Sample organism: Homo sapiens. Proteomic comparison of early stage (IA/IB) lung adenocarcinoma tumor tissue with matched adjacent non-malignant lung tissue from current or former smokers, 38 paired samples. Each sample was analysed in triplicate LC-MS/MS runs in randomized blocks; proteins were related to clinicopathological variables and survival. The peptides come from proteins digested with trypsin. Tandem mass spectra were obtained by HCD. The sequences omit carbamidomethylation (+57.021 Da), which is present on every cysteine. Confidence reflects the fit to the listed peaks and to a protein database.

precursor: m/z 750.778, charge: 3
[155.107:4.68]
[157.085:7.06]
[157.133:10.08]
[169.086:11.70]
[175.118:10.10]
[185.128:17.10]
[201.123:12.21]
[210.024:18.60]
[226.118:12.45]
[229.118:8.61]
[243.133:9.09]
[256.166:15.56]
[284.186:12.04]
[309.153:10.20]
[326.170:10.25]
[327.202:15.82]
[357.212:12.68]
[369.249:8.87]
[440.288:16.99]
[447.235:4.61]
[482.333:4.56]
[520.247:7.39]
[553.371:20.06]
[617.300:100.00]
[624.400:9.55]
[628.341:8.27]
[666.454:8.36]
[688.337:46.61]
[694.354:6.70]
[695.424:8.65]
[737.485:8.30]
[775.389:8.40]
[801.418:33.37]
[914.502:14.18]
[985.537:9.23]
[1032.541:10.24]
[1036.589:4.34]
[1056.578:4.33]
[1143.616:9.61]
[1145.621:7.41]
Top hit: ALAALLLAASVLSAALLAPGGSSGR
Certainty: almost certain
Modifications: none; Monoisotopic mass: 2249.3107 Da; Share of listed intensity explained: 70%; Cleavages seen: 16 of 24; Observed mass: 2249.312 Da; Residues the ladder does not order: A1-L2, A9-L12, G20-G24
Peak labels:
[155.107:4.68] (n/a)
[157.085:7.06] (n/a)
[157.133:10.08] (a2+)
[169.086:11.70] (n/a)
[175.118:10.10] (y1+)
[185.128:17.10] (b2+)
[201.123:12.21] (internal-LS)
[210.024:18.60] (n/a)
[226.118:12.45] (internal-APG)
[229.118:8.61] (n/a)
[243.133:9.09] (n/a)
[256.166:15.56] (b3+)
[284.186:12.04] (n/a)
[309.153:10.20] (y7++)
[326.170:10.25] (n/a)
[327.202:15.82] (b4+)
[357.212:12.68] (n/a)
[369.249:8.87] (internal-LAAL)
[440.288:16.99] (b5+)
[447.235:4.61] (n/a)
[482.333:4.56] (n/a)
[520.247:7.39] (y6+)
[553.371:20.06] (b6+)
[617.300:100.00] (y7+)
[624.400:9.55] (n/a)
[628.341:8.27] (n/a)
[666.454:8.36] (b7+)
[688.337:46.61] (y8+)
[694.354:6.70] (n/a)
[695.424:8.65] (n/a)
[737.485:8.30] (b8+)
[775.389:8.40] (n/a)
[801.418:33.37] (y9+)
[914.502:14.18] (y10+)
[985.537:9.23] (y11+)
[1032.541:10.24] (n/a)
[1036.589:4.34] (n/a)
[1056.578:4.33] (y12+)
[1143.616:9.61] (y13+)
[1145.621:7.41] (n/a)